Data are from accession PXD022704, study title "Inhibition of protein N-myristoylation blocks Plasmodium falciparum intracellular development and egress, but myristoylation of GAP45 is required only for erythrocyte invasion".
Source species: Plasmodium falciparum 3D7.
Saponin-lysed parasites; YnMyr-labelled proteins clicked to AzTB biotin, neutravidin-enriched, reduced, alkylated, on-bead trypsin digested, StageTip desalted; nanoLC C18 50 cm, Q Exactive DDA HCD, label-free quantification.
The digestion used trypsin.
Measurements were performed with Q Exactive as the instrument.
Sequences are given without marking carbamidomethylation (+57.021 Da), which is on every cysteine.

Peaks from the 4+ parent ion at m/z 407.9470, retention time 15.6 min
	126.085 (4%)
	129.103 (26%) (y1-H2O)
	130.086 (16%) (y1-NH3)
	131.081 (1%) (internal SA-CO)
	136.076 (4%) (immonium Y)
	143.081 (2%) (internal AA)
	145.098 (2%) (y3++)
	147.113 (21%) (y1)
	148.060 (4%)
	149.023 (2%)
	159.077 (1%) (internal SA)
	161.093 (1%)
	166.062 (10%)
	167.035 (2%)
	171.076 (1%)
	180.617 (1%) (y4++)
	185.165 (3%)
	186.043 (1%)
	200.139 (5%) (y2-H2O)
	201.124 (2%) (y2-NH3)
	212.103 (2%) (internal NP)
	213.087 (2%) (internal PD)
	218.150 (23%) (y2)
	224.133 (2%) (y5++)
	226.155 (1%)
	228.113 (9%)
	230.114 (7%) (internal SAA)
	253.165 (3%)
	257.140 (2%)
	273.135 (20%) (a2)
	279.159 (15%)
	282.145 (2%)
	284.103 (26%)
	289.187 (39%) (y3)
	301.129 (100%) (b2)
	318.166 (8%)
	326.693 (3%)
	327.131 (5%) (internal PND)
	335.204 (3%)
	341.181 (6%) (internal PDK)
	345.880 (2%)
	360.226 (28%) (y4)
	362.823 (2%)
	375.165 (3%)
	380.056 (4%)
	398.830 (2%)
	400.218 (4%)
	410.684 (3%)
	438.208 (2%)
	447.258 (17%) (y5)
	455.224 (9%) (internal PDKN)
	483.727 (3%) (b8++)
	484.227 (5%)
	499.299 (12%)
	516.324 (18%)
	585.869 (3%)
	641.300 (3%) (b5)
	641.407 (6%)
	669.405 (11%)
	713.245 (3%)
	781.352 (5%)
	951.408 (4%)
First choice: YHPDKNPNDTSAAAK
Estimated probability: 99%
Close rivals: -
PTMs: none
Theoretical neutral mass: 1627.7590 Da
Error: -0.1 ppm
Explained intensity: 65%
Bond coverage: 8 of 14
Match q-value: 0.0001
Source protein: Translocation protein SEC63, putative (PF3D7_1318800, Q8IEC8)
Organism: Plasmodium falciparum
Neutral mass: 1627.759 Da
Stretches of unproven order: Y1-H2, P3-K5, N6-N8, D9-T10